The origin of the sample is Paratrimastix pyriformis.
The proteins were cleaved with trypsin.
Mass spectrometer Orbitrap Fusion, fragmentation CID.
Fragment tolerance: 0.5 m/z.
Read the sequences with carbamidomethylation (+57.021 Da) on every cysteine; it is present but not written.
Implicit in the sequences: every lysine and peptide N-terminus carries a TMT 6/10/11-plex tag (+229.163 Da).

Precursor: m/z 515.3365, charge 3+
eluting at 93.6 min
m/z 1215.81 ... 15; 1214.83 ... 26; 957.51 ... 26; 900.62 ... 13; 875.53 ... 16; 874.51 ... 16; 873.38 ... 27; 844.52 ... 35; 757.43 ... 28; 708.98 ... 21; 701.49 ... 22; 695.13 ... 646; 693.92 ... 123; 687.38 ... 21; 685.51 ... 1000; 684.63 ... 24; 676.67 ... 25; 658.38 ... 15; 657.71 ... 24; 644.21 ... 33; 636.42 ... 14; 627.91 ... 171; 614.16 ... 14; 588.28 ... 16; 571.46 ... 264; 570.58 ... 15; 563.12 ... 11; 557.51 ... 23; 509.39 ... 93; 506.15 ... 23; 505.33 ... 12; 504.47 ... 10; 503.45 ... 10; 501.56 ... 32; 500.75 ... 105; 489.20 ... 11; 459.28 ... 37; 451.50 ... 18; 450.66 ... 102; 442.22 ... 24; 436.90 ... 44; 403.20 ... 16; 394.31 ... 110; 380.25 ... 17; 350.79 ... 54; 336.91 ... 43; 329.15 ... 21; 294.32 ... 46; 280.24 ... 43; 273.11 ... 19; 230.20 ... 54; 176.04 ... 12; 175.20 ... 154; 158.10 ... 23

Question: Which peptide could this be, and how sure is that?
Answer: KLSLQLIDR [99%]

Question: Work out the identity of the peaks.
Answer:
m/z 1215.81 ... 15 none; 1214.83 ... 26 none; 957.51 ... 26 y8; 900.62 ... 13 b4; 875.53 ... 16 none; 874.51 ... 16 none; 873.38 ... 27 none; 844.52 ... 35 y7; 757.43 ... 28 y6; 708.98 ... 21 none; 701.49 ... 22 none; 695.13 ... 646 none; 693.92 ... 123 none; 687.38 ... 21 none; 685.51 ... 1000 b8++; 684.63 ... 24 none; 676.67 ... 25 none; 658.38 ... 15 none; 657.71 ... 24 none; 644.21 ... 33 y5; 636.42 ... 14 none; 627.91 ... 171 b7++; 614.16 ... 14 none; 588.28 ... 16 none; 571.46 ... 264 b6++; 570.58 ... 15 none; 563.12 ... 11 none; 557.51 ... 23 none; 509.39 ... 93 p-H2O+++; 506.15 ... 23 none; 505.33 ... 12 none; 504.47 ... 10 none; 503.45 ... 10 none; 501.56 ... 32 none; 500.75 ... 105 none; 489.20 ... 11 none; 459.28 ... 37 none; 451.50 ... 18 none; 450.66 ... 102 b4++; 442.22 ... 24 none; 436.90 ... 44 none; 403.20 ... 16 none; 394.31 ... 110 b3++; 380.25 ... 17 none; 350.79 ... 54 b2++; 336.91 ... 43 none; 329.15 ... 21 none; 294.32 ... 46 b1++; 280.24 ... 43 none; 273.11 ... 19 none; 230.20 ... 54 none; 176.04 ... 12 none; 175.20 ... 154 y1; 158.10 ... 23 y1-NH3

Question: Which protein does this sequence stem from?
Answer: Highly reducing polyketide synthase sdnO (PAPYR_8743, A0ABQ8UFG9), residues 2938 to 2946.

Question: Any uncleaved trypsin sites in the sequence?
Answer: missed=1; after K1.

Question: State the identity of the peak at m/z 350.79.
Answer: The peak at m/z 350.79 is b2++: the first 2 residues (KL), charge 2+.